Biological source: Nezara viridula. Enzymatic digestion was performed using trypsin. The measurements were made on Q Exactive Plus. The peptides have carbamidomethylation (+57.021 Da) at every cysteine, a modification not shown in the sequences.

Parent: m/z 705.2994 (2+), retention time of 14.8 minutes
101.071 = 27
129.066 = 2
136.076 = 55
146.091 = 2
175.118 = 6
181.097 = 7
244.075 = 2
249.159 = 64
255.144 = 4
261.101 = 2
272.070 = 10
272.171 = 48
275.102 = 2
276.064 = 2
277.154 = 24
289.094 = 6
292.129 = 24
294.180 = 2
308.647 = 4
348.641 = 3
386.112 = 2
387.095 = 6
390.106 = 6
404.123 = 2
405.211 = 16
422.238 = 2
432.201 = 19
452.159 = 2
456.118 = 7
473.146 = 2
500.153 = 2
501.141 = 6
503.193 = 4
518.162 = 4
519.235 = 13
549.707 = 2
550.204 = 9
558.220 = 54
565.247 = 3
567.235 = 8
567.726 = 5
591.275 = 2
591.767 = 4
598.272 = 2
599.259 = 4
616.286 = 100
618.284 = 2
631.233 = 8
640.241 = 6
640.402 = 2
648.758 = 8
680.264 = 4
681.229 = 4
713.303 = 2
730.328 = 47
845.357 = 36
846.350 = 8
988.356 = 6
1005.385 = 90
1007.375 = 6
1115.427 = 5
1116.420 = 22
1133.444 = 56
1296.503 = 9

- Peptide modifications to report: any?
  The answer is no.

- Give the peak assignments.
  Imm-Q 101.071, Imm-Y 136.076, y1 175.118, a2 249.159, y2-NH3 255.144, internal-QC-CO 261.101, y2 272.171, internal-CD 276.064, b2 277.154, internal-QC 289.094, internal-YQ 292.129, y5++ 308.647, internal-CDN 390.106, internal-QCD 404.123, b3 405.211, y3 432.201, internal-YQC 452.159, y8++ 503.193, internal-QCDN 518.162, y4 519.235, y9-H2O++ 558.220, b4 565.247, y5-H2O 598.272, y5-NH3 599.259, y5 616.286, y10-NH3++ 640.241, y10++ 648.758, b5 680.264, y6-NH3 713.303, y6 730.328, y7 845.357, y8-NH3 988.356, y8 1005.385, y9-H2O 1115.427, y9-NH3 1116.420, y9 1133.444, y10 1296.503

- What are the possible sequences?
  IYQCDNPSCPR 0.99